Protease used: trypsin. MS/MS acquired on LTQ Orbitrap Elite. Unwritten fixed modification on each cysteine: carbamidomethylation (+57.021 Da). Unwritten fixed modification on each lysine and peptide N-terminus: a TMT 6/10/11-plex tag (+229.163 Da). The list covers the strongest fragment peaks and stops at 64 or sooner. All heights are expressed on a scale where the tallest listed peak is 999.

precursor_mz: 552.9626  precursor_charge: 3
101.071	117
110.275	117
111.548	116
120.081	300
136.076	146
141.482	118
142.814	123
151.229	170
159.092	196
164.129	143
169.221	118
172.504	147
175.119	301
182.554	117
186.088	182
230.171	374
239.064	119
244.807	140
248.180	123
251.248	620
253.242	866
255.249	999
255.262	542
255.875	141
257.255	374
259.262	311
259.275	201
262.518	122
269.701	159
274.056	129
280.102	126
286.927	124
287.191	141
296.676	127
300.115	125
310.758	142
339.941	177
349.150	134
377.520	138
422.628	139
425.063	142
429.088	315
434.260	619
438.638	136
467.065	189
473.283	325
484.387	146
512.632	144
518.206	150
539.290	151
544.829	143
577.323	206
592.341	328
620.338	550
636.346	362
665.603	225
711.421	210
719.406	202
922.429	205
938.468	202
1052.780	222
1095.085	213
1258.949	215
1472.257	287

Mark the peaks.
101.071 is imm Q, 120.081 is imm F, 136.076 is imm Y, 159.092 is imm W, 175.119 is y1, 230.171 is whole tag, 287.191 is b1, 349.150 is internal-QYG, 434.260 is b2, 473.283 is y4, 592.341 is a3, 620.338 is b3, 636.346 is y5, 719.406 is b4, 938.468 is y8

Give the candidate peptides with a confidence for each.
GFWVSSQYGQLR
Confidence: near certain

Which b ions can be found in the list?
b1, b2, b3 and b4.

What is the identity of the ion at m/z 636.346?
m/z 636.346 is labelled y5, which refers to the last 5 residues (YGQLR), charge 1+.

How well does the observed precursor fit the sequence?
theoretical_mz=552.9614; error=+2.2 ppm.